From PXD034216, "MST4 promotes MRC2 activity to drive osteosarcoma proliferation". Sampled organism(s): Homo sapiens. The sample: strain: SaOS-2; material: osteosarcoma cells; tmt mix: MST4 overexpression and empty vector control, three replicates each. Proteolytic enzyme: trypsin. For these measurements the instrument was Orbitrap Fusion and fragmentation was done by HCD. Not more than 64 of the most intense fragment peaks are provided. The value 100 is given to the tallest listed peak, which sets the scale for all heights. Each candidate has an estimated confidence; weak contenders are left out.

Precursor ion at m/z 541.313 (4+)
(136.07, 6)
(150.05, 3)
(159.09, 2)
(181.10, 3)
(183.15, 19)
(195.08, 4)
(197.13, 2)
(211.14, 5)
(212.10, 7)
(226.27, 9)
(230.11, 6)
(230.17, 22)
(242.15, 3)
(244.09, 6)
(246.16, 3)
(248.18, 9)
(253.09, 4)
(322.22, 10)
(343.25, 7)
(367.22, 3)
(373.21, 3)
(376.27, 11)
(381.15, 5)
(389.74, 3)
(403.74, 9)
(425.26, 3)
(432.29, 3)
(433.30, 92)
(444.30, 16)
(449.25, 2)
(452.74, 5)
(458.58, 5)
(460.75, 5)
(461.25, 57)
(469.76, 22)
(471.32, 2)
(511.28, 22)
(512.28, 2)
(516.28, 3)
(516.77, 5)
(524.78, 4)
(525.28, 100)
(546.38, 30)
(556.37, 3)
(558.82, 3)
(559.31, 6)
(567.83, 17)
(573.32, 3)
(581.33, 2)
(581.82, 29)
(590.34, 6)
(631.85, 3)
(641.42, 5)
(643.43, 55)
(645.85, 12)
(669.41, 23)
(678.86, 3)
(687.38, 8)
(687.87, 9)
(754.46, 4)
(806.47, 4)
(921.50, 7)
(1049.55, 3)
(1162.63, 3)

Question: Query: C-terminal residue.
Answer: Lysine, i.e. K.

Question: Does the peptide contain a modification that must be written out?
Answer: Yes. Modification entry: a TMT 6/10/11-plex tag on the N-terminus and a TMT 6/10/11-plex tag on K15.

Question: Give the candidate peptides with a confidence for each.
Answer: (tmt)-LTPQHDQIQTQPLGK(tmt) (99%)

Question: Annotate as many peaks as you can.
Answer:
- y1, 376.27
- y2, 433.30
- y3, 546.38
- y4, 643.43
- y4++, 322.22
- b1, 343.25
- b2, 444.30
- b4, 669.41
- b5, 806.47
- b5++, 403.74
- b6, 921.50
- b6++, 461.25
- b7, 1049.55
- b7++, 525.28
- b8, 1162.63
- b8++, 581.82
- b9++, 645.85
- y5-NH3, 754.46
- b6-NH3++, 452.74
- b7-H2O++, 516.28
- b7-NH3++, 516.77
- b10-H2O++, 687.38
- b10-NH3++, 687.87
- a4, 641.42
- PL-CO internal, 183.15
- PL internal, 211.14
- QT-H2O internal, 212.10
- QT internal, 230.11
- QI internal, 242.15
- DQ internal, 244.09
- HD internal, 253.09
- QHD internal, 381.15
- cleaved tag, 230.17

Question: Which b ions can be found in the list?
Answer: b1, b2, b4, b5, b6, b7, b8 and b9.

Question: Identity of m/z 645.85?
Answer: m/z 645.85 represents b9++, namely the first 9 residues (LTPQHDQIQ), charge 2+.

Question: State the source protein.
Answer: mRNA-decapping enzyme 1A (DCP1A, Q9NPI6), residues 400 to 414.

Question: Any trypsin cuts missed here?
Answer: Count: 0.